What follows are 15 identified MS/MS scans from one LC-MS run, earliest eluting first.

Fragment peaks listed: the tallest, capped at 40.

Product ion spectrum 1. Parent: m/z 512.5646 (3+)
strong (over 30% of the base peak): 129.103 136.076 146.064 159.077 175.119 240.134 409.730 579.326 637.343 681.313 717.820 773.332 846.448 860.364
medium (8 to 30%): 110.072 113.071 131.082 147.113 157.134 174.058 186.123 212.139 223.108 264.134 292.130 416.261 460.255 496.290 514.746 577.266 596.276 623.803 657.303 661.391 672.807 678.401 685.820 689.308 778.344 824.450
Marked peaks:
147.113	y1 +K
577.266	y5
778.344	y7 +NS
514.746	y9²⁺ +HL
596.276	y10²⁺ +Y
689.308	y12²⁺ +GE
717.820	y13²⁺ +G
159.077	b2 +TG
129.103	y1-H2O
685.820	y13-CH4SO²⁺
131.082	a2
110.072	imm. H
136.076	imm. Y
Sequence: TGGEYHLNSPDM(ox)AK
Assignment confidence: 99%
Modified residues: oxidation on M12
Chemical formula: C64H98N18O24S
Cleavages seen: 7 of 13
Order not fixed by the main ion series: G3-E4, H6-L7, N8-S9, P10-A13

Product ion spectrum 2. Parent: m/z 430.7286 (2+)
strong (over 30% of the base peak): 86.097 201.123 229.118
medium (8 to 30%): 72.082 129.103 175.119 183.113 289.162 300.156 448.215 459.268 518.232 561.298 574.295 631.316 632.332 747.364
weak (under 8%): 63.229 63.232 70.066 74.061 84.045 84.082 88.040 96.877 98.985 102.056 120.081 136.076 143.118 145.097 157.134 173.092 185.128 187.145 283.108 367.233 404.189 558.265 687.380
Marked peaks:
175.119	y1 +R
448.215	y4 +GTD
561.298	y5 +L
632.332	y6 +A
747.364	y7 +D
229.118	b2 +LD
300.156	b3 +A
201.123	a2
157.134	internal-AL-CO
185.128	internal-AL
74.061	imm. T
86.097	imm. L/I
88.040	imm. D
Sequence: LDALGTDR
Assignment confidence: 98%
Modified residues: none
Chemical formula: C35H61N11O14
Cleavages seen: 5 of 7
Order not fixed by the main ion series: G5-D7

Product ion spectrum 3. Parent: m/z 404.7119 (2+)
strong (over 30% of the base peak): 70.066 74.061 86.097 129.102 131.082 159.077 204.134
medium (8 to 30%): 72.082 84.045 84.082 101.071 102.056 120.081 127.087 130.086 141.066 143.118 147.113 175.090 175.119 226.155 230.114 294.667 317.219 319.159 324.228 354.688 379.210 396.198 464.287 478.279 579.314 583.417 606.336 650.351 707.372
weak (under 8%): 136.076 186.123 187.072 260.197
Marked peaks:
175.119	y1 +R
379.210	y3 +GF
478.279	y4 +V
606.336	y5 +Q
175.090	a2
396.198	p-NH3²⁺
72.082	imm. V
84.045	imm. Q-NH3
101.071	imm. Q
120.081	imm. F
Sequence: AMQVGFR
Assignment confidence: 90%
Modified residues: none
Chemical formula: C35H57N11O9S
Cleavages seen: 4 of 6
Order not fixed by the main ion series: A1-M2, G5-F6

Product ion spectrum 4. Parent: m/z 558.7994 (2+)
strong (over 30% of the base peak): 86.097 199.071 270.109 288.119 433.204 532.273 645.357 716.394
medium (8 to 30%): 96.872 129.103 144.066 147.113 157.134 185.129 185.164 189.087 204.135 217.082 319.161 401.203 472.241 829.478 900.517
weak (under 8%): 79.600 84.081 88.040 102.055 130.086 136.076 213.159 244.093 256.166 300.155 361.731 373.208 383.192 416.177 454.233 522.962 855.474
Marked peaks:
532.273	y4
645.357	y5 +I
716.394	y6 +A
300.155	b3 +DIA
401.203	b4 +T
472.241	b5 +A
213.159	y2-H2O
383.192	b4-H2O
454.233	b5-H2O
88.040	a1
373.208	a4
86.097	imm. L/I
Sequence: DIATAIWDVL
Assignment confidence: 90%
Modified residues: none
Chemical formula: C52H81N11O16
Cleavages seen: 4 of 9
Order not fixed by the main ion series: D1-A3, W7-L10

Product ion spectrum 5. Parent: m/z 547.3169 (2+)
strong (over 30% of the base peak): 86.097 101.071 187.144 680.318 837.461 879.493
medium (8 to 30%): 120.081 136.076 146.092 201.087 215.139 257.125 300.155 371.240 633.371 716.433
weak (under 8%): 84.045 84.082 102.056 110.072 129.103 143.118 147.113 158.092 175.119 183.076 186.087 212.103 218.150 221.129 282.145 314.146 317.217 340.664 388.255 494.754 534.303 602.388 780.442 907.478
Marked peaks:
147.113	y1 +K
218.150	y2 +A
317.217	y3 +V
388.255	y4 +A
602.388	y6 +TL
716.433	y7 +N
879.493	y8 +Y
215.139	b2 +TI
129.103	y1-H2O
187.144	a2
84.082	imm. K-NH3
86.097	imm. L/I
136.076	imm. Y
Sequence: TIYNTLAVAK
Assignment confidence: 99%
Modified residues: none
Chemical formula: C50H84N12O15
Cleavages seen: 7 of 9
Order not fixed by the main ion series: T1-I2, T5-L6

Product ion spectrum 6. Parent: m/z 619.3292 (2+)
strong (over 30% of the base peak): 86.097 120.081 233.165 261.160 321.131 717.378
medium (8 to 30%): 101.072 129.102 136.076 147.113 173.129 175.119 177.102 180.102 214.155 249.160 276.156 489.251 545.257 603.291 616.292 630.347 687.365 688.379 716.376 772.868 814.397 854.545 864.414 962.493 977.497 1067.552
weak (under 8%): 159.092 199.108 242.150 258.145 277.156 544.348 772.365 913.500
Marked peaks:
147.113	y1 +K
630.347	y6
717.378	y7 +S
864.414	y8 +M(ox)
977.497	y9 +L
489.251	y9²⁺
261.160	b2 +LF
129.102	y1-H2O
258.145	y5-H2O²⁺
913.500	y9-CH4SO
233.165	a2
86.097	imm. L/I
120.081	imm. F
Sequence: LFLM(ox)SPIDSAK
Assignment confidence: 99%
Modified residues: oxidation on M4
Chemical formula: C56H92N12O17S
Cleavages seen: 5 of 10
Order not fixed by the main ion series: L1-F2, P6-A10

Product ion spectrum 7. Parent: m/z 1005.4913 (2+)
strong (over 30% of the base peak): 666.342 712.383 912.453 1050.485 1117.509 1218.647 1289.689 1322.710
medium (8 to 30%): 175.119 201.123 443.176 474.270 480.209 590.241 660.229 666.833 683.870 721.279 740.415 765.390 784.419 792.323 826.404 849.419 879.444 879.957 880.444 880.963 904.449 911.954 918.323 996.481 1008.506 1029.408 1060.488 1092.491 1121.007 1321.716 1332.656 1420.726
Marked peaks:
175.119	y1 +R
765.390	y7
1008.506	y9 +KD
1218.647	y11 +PL
1289.689	y12 +A
1420.726	y13 +M
443.176	b4
590.241	b5 +F
721.279	b6 +M
792.323	b7 +A
904.449	y16-H2O²⁺
996.481	p-H2O²⁺
Sequence: SPEEFMAPLKDTASAPYR
Assignment confidence: 90%
Modified residues: none
Chemical formula: C89H136N22O29S
Cleavages seen: 7 of 17
Order not fixed by the main ion series: S1-E4, P8-L9, K10-D11, T12-Y17

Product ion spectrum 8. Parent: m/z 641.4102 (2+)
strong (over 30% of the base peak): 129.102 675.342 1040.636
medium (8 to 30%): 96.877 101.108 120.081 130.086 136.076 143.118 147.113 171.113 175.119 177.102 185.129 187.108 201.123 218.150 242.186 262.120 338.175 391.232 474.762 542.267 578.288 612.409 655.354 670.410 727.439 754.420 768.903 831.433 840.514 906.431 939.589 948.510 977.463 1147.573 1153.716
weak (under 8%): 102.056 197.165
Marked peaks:
147.113	y1 +K
218.150	y2 +A
612.409	y6
727.439	y7 +D
840.514	y8 +L
939.589	y9 +V
1040.636	y10 +T
1153.716	y11 +I
242.186	b2 +KI
670.410	b6
129.102	y1-H2O
130.086	y1-NH3
201.123	y2-NH3
101.108	a1
Sequence: KITVLDPIALAK
Assignment confidence: 99%
Modified residues: none
Chemical formula: C60H108N14O16
Cleavages seen: 8 of 11
Order not fixed by the main ion series: P7-L10

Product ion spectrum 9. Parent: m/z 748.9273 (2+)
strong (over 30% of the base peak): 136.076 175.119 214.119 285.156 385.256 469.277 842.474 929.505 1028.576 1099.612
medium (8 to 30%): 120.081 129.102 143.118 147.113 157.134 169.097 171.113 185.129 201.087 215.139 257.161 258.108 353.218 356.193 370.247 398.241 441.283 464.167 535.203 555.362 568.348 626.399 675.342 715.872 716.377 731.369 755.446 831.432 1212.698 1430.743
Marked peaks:
175.119	y1 +R
385.256	y3 +PI
555.362	y5 +GL
626.399	y6 +A
755.446	y7 +E
842.474	y8 +S
929.505	y9 +S
1028.576	y10 +V
1099.612	y11 +A
1212.698	y12 +L
214.119	b3 +GGV
285.156	b4 +A
398.241	b5 +L
469.277	b6 +A
568.348	b7 +V
257.161	a4
370.247	a5
441.283	a6
143.118	internal-VA-CO
157.134	internal-AL-CO
171.113	internal-VA
185.129	internal-AL
201.087	internal-EA
258.108	internal-EAG
Sequence: GGVALAVSSEAGLPIR
Assignment confidence: 99%
Modified residues: none
Chemical formula: C65H113N19O21
Cleavages seen: 11 of 15
Order not fixed by the main ion series: G1-V3, G12-L13, P14-I15

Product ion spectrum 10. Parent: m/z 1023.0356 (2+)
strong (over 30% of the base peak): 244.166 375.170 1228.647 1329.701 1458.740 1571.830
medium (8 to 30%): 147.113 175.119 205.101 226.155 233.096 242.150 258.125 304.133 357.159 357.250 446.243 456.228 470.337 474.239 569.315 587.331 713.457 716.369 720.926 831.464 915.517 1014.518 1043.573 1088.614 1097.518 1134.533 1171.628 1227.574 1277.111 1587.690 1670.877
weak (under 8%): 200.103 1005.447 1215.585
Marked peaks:
147.113	y1 +K
244.166	y2 +P
357.250	y3 +L
470.337	y4 +L
713.457	y7 +GSV
915.517	y9 +SD
1043.573	y10 +Q
1171.628	y11 +Q
1228.647	y12 +G
1329.701	y13 +T
1458.740	y14 +E
1571.830	y15 +L
233.096	b2 +TM
304.133	b3 +A
375.170	b4 +A
474.239	b5 +V
716.369	b7 +LE
226.155	y2-H2O
357.159	b4-H2O
456.228	b5-H2O
569.315	b6-H2O
205.101	a2
446.243	a5
1014.518	p-NH3²⁺
242.150	internal-AAV
Sequence: TMAAVLETGQQSDGSVLLPK
Assignment confidence: 99%
Modified residues: none
Chemical formula: C87H149N23O31S
Cleavages seen: 15 of 19
Order not fixed by the main ion series: T1-M2, S12-D13, G14-V16

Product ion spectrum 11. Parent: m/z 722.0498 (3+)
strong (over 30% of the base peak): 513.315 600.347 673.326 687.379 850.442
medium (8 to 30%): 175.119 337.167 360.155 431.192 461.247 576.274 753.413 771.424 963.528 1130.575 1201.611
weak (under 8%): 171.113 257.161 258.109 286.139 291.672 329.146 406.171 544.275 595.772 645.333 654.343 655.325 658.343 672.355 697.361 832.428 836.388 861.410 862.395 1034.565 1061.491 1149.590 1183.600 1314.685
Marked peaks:
175.119	y1 +R
513.315	y4 +PLQ
257.161	y4²⁺
600.347	y5 +S
687.379	y6 +S
850.442	y7 +Y
963.528	y8 +I
1034.565	y9 +A
1149.590	y10 +D
697.361	y12²⁺ +PF
171.113	b2 +LG
672.355	b7
771.424	b8 +V
1130.575	b11 +PFD
1201.611	b12 +A
1314.685	b13 +I
291.672	y5-H2O²⁺
832.428	y7-H2O
654.343	b7-H2O
753.413	b8-H2O
1183.600	b12-H2O
360.155	internal-PFD
431.192	internal-PFDA
544.275	internal-PFDAI
Sequence: LGASLTEVPFDAIYSSPLQR
Assignment confidence: 99%
Modified residues: none
Chemical formula: C98H154N24O31
Cleavages seen: 11 of 19
Order not fixed by the main ion series: L1-G2, A3-E7, P9-F10, P17-Q19

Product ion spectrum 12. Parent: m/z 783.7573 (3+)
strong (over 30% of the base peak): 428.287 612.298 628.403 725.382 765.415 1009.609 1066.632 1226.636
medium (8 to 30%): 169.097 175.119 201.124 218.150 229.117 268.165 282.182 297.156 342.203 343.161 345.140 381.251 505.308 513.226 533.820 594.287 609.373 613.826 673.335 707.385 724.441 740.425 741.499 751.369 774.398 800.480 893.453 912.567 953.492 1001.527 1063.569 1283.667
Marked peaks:
218.150	y2 +AK
428.287	y4 +PL
628.403	y6 +SL
741.499	y7 +I
912.567	y9 +GN
1009.609	y10 +P
505.308	y10²⁺
1066.632	y11 +G
533.820	y11²⁺
1226.636	y12 +C(cam)
613.826	y12²⁺
1283.667	y13 +G
345.140	b4
513.226	b6 +PA
612.298	b7 +V
725.382	b8 +I
953.492	b10 +LD
201.124	y2-NH3
594.287	b7-H2O
707.385	b8-H2O
169.097	internal-PA
229.117	internal-LD
268.165	internal-PAV
282.182	internal-PLA
342.203	internal-ILD
381.251	internal-PAVI
Sequence: AASDPAVILDLGC(cam)GPGNISLPLAK
Assignment confidence: 99%
Modified residues: carbamidomethylation on C13
Chemical formula: C103H173N27O33S
Cleavages seen: 14 of 23
Order not fixed by the main ion series: A1-D4, P5-A6, L9-D10, G16-N17, S19-L20, P21-L22, A23-K24

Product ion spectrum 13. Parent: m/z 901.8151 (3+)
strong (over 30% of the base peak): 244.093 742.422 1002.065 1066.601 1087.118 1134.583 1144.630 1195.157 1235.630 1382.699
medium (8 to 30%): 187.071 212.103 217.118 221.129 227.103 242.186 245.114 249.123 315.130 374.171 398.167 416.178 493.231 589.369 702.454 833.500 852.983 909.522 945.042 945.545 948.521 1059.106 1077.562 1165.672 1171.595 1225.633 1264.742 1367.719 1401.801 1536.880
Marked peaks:
742.422	y8
1066.601	y11 +PNL
1165.672	y12 +V
1264.742	y13 +V
1401.801	y14 +H
852.983	y17²⁺ +FGV
909.522	y18²⁺ +L
945.042	y19²⁺ +A
1002.065	y20²⁺ +N
1087.118	y22²⁺ +GL
1144.630	y23²⁺ +D
1195.157	y24²⁺ +T
187.071	b2 +DA
244.093	b3 +G
315.130	b4 +A
416.178	b5 +T
398.167	b5-H2O
1171.595	b25-NH3²⁺
212.103	internal-PN
945.545	y19²⁺ iso1
Sequence: DAGATDGLNALFGVHVVPNLPGGSVGIR
Assignment confidence: 99%
Modified residues: none
Chemical formula: C119H191N35O37
Cleavages seen: 14 of 27
Order not fixed by the main ion series: D1-A2, G7-L8, F12-V14, P18-L20, P21-R28

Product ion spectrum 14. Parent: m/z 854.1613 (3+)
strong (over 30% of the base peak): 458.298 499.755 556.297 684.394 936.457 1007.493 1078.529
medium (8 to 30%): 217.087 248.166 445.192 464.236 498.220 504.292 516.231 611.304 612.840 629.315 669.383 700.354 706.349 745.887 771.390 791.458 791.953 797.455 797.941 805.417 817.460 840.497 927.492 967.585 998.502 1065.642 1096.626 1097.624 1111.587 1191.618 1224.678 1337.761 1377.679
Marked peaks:
458.298	y4
684.394	y6 +PE
967.585	y9 +LGI
464.236	b10²⁺
998.502	b11 +A
499.755	b11²⁺
1111.587	b12 +L
556.297	b12²⁺
1224.678	b13 +L
612.840	b13²⁺
1337.761	b14 +L
669.383	b14²⁺
Sequence: RASANSPTAAALLLQQLGIPEPLTK
Assignment confidence: 90%
Modified residues: none
Chemical formula: C113H194N32O35
Cleavages seen: 8 of 24
Order not fixed by the main ion series: R1-A10, L17-I19, P20-E21, P22-K25

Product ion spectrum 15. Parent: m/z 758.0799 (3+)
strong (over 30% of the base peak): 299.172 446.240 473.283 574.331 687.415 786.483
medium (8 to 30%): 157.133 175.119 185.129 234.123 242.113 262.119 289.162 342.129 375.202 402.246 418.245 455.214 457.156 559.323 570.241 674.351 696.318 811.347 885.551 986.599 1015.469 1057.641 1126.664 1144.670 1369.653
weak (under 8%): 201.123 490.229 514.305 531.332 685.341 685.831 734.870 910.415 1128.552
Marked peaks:
175.119	y1 +R
289.162	y2 +N
402.246	y3 +L
473.283	y4 +A
574.331	y5 +T
687.415	y6 +L
786.483	y7 +V
885.551	y8 +V
986.599	y9 +T
1057.641	y10 +A
1144.670	y11 +S
185.129	b2 +AL
299.172	b3 +N
446.240	b4 +F
559.323	b5 +I
674.351	b6 +D
1015.469	b9 +PDE
1128.552	b10 +I
1126.664	y11-H2O
1369.653	b13-H2O
157.133	a2
418.245	a4
531.332	a5
201.123	internal-IS
234.123	internal-NF-CO
262.119	internal-NF
342.129	internal-PDE
375.202	internal-LNF
455.214	internal-PDEI
457.156	internal-DPDE
490.229	internal-NFID
Sequence: ALNFIDPDEISATVVLTALNR
Assignment confidence: 99%
Modified residues: none
Chemical formula: C101H166N26O33
Cleavages seen: 17 of 20
Order not fixed by the main ion series: A1-L2, P7-E9

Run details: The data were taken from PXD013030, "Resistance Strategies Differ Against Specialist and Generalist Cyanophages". Experimental condition: organism: Synechococcus; treatment: cyanophage infection. Protein digestion was performed with trypsin. The fragmentation method was HCD, and the measurements were made on Q Exactive.